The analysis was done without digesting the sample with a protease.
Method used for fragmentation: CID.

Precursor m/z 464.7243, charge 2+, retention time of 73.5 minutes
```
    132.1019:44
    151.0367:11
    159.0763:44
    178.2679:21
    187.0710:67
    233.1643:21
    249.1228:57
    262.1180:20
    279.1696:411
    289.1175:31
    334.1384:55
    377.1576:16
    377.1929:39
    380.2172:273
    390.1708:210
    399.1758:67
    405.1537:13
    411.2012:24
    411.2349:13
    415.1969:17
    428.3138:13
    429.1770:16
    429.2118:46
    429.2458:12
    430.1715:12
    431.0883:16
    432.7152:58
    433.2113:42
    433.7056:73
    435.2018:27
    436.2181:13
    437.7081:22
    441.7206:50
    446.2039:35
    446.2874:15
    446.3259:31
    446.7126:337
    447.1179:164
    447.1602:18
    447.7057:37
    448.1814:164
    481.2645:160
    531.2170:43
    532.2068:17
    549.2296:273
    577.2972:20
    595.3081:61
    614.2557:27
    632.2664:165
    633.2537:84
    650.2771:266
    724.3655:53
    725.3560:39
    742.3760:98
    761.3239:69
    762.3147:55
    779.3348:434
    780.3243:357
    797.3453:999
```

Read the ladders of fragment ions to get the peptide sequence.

The precursor sits at m/z 464.7243 with charge 2+, so the neutral mass is 927.434 Da.

In the y series, reading runs from the C-terminus and begins at water plus a proton (19.018):
y1 132.1019: +113.0841 = L/I
y2 279.1696: +147.0677 = F
y3 380.2172: +101.0476 = T
y4 481.2645: +101.0473 = T
y5 595.3081: +114.0436 = N
y6 742.3760: +147.0679 = F
From the end of the y ladder to the whole peptide (MH+): 186.07 = a gap, perhaps W, or A + D, or E + G

Starting from a proton (1.007), the b series reads from the N-terminus:
b? 187.0710: +186.0637 = a gap, perhaps W, or A + D, or E + G
b? 334.1384: +147.0674 = F
b? 448.1814: +114.0430 = N
b? 549.2296: +101.0482 = T
b? 650.2771: +101.0475 = T
b? 797.3453: +147.0682 = F
Interval from the last b ion to the full peptide (MH+ less H2O): 113.09 = L/I

Combined: [186.0637 Da]FNTTFL. These steps give only the mass of each gap. Each L may be isoleucine.

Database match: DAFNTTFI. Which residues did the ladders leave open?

Gap 186.0637 -> DA (186.064)
Calculated mass 927.434 Da; observed 927.434 Da.

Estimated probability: 0.99
Ions assigned: 132.10 is y1 | 159.08 is a2 | 187.07 is b2 | 249.12 is TF internal | 262.12 is FN internal | 279.17 is y2 | 334.14 is b3 | 380.22 is y3 | 430.17 is b4-H2O | 448.18 is b4 | 481.26 is y4 | 531.22 is b5-H2O | 532.21 is b5-NH3 | 549.23 is b5 | 577.30 is y5-H2O | 595.31 is y5 | 632.27 is b6-H2O | 633.25 is b6-NH3 | 650.28 is b6 | 724.37 is y6-H2O | 725.36 is y6-NH3 | 742.38 is y6 | 779.33 is b7-H2O | 780.32 is b7-NH3 | 797.35 is b7